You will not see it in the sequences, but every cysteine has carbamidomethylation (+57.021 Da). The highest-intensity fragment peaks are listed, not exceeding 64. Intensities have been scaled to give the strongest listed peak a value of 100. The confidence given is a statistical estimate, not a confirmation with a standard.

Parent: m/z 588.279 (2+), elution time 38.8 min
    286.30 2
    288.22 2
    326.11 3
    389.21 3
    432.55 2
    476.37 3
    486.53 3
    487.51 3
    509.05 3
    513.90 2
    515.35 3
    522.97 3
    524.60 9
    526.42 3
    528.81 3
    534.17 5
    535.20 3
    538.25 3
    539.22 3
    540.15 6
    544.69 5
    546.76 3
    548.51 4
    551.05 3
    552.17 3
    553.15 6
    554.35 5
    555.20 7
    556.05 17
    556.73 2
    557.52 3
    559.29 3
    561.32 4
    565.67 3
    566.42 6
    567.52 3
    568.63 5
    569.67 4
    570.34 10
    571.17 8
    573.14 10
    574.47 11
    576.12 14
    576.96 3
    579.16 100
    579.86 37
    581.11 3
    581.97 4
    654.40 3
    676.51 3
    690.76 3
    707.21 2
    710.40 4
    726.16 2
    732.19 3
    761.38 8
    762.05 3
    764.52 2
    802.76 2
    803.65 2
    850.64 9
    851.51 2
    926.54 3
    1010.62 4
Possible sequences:
1. (fo)-HCSSSISTIR (confidence 45%)
Observed mass: 1174.543 Da
Fragment ions: 288.22 [y2]; 326.11 [b2]; 389.21 [y3]; 476.37 [y4]; 579.16 [precursor-H2O^2+]; 676.51 [y6]; 850.64 [y8]; 851.51 [y8 M+1]; 1010.62 [y9]

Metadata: Organisms in this study: Mus musculus and Rattus norvegicus. Sample conditions: material: brain plasma membrane-enriched fraction; extract: solubilised in ComplexioLyte CL-91. The protease used was trypsin. The fragment scans are low resolution (about ±0.5 m/z).